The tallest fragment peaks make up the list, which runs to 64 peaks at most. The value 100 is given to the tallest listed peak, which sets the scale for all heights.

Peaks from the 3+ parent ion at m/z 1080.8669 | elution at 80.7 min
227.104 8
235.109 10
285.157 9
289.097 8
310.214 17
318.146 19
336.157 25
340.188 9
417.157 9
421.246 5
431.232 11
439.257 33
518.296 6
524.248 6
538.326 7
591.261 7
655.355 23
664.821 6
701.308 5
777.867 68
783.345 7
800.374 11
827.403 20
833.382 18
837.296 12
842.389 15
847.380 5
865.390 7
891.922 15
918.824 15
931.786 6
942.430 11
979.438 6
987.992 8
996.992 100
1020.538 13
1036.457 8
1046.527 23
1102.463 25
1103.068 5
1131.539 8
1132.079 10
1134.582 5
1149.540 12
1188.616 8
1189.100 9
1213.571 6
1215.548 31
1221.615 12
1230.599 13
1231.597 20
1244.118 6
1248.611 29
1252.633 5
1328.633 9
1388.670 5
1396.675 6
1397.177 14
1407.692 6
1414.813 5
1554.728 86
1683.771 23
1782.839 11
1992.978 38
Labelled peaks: 518.296 = y4, 655.355 = y5 +H, 827.403 = y7 +GN(+0.98), 942.430 = y8 +D, 1102.463 = y9 +C(+57.02), 1215.548 = y10 +L, 1328.633 = y11 +I, 664.821 = y11++, 1554.728 = y13 +PE, 777.867 = y13++, 1683.771 = y14 +E, 842.389 = y14++, 1782.839 = y15 +V, 891.922 = y15++, 1992.978 = y17 +PI, 996.992 = y17++, 1046.527 = y18++ +V, 1103.068 = y19++ +L, 1252.633 = y22++ +QNG, 1396.675 = y24++ +C(+57.02)Q, 235.109 = b2 +YA, 336.157 = b3 +T, 865.390 = b7, 979.438 = b8 +N, 1036.457 = b9 +G, 1149.540 = b10 +L, 1248.611 = b11 +V, 833.382 = y14-H2O++, 987.992 = y17-H2O++, 1244.118 = y22-NH3++, 318.146 = b3-H2O, 431.232 = b4-H2O, 591.261 = b5-H2O, 847.380 = b7-H2O, 1131.539 = b10-H2O, 1230.599 = b11-H2O, 227.104 = int(EP), 285.157 = int(NGL), 289.097 = int(C(+57.02)Q), 310.214 = int(LVP), 340.188 = int(PEI), 417.157 = int(C(+57.02)QQ), 439.257 = int(PIVE), 1231.597 = b11-H2O isotope, 1397.177 = y24++ isotope
Best candidate: YATIC(+57.02)QQNGLVPIVEPEILC(+57.02)DGN(+0.98)HTLER
ID confidence: near certain, 98%
Mods: carbamidomethylation on C5, carbamidomethylation on C20 and deamidation on N23
Calculated mass: 3239.5591 Da
Precursor mass error: +6.1 ppm
Backbone bonds with an ion: 19 of 27
Observed mass: 3239.579 Da
Order not fixed by the main ion series: Y1-A2, C5-Q6, P12-I13, P16-E17, G22-N23, T25-R28

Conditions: Protease: trypsin. Mass spectrometer Q Exactive, fragmentation HCD.